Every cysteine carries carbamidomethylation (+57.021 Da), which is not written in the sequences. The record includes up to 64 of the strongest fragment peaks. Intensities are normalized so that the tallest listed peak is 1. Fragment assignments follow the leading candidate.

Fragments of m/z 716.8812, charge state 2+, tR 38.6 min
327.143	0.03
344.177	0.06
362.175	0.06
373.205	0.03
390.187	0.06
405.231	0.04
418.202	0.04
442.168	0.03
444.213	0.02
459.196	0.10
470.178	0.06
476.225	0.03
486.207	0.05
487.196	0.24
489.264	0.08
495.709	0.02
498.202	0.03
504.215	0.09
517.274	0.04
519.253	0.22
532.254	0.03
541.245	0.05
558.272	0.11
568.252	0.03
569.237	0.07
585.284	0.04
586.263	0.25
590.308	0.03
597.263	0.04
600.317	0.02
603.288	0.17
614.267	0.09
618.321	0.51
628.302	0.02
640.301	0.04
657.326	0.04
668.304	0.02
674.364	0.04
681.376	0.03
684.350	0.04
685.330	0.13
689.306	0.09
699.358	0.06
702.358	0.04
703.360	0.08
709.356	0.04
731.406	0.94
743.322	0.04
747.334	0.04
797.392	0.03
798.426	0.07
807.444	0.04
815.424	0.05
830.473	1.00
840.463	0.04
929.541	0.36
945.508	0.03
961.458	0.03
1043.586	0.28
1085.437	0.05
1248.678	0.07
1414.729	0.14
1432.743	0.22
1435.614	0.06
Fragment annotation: 519.253 = y5+ | 618.321 = y6+ | 731.406 = y7+ | 830.473 = y8+ | 929.541 = y9+ | 1043.586 = y10+ | 504.215 = b5+ | 603.288 = b6+ | 702.358 = b7+ | 486.207 = b5-H2O+ | 487.196 = b5-NH3+ | 585.284 = b6-H2O+ | 586.263 = b6-NH3+ | 684.350 = b7-H2O+ | 685.330 = b7-NH3+ | 476.225 = a5+ | 674.364 = a7+
Candidates, best first: {"ANGFNVVIVDTAGR": "90%"}
Mods: none
Mass error: +0.6 ppm
Taxon: Flavobacterium johnsoniae
Neutral mass: 1431.748 Da

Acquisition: The sample was taken from Flavobacterium johnsoniae. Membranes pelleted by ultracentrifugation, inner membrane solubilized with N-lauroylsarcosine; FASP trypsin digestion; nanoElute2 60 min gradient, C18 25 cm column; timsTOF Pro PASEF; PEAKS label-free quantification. Cleavage enzyme: trypsin. MS instrument: timsTOF Pro.